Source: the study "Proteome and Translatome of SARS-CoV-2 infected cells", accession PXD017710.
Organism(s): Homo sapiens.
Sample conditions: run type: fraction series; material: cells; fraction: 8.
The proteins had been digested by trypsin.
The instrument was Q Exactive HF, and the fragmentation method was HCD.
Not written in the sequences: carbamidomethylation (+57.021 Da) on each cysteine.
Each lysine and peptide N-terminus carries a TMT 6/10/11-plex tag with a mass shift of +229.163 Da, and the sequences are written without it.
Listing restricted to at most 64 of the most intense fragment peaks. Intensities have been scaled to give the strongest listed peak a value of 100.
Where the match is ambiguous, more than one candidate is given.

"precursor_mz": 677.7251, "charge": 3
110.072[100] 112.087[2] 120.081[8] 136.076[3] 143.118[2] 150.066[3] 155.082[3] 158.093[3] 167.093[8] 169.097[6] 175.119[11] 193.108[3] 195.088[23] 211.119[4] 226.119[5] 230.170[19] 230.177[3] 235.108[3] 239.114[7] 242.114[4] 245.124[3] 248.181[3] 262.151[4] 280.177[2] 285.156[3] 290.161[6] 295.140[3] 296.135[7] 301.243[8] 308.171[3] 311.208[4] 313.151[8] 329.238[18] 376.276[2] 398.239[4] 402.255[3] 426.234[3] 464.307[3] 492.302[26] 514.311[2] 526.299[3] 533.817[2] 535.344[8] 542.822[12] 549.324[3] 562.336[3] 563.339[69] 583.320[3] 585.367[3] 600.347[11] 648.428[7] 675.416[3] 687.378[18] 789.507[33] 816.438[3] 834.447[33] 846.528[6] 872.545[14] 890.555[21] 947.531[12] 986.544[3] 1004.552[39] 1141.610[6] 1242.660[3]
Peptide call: VYAILTHGIFSGPAISR, probability 99%
Mods: only the fixed ones
Formula: C92[13C]4H152N23[15N]O24
Calculated monoisotopic mass: 2030.1516 Da
Mass error: +0.9 ppm
Explained intensity: 90%
Cleavages seen: 12 of 16
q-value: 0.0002
Precursor neutral mass: 2030.153 Da
Stretches of unproven order: G12-I15
Fragment ions:
m/z 110.072: imm(H)
m/z 563.339: b3+
m/z 1004.552: y10+
m/z 834.447: y8+
m/z 789.507: b5+
m/z 492.302: b2+
m/z 195.088: int HG
m/z 890.555: b6+
m/z 230.170: cleaved tag
m/z 329.238: b1+
m/z 687.378: y7+
m/z 872.545: b6-H2O+
m/z 947.531: y9+
m/z 542.822: b8++
m/z 600.347: y6+
m/z 175.119: y1+
m/z 535.344: a3+
m/z 301.243: a1+
m/z 120.081: imm(F)
m/z 167.093: int HG-CO
m/z 313.151: int SGPA
m/z 239.114: int TH
m/z 296.135: int THG
m/z 1141.610: y11+
m/z 169.097: int PA
m/z 226.119: int GPA
m/z 262.151: y2+
m/z 242.114: int SGP
m/z 211.119: int TH-CO
m/z 136.076: imm(Y)
m/z 308.171: int HGI
m/z 583.320: y6-NH3+
m/z 158.093: y1-NH3+
m/z 464.307: a2+
m/z 155.082: int GP
m/z 986.544: y10-H2O+
m/z 1242.660: y12+
m/z 245.124: y2-NH3+
m/z 526.299: y5-NH3+
m/z 816.438: y8-H2O+
m/z 235.108: int YA
m/z 112.087: imm(R-NH3)
m/z 514.311: b7++
m/z 533.817: b8-H2O++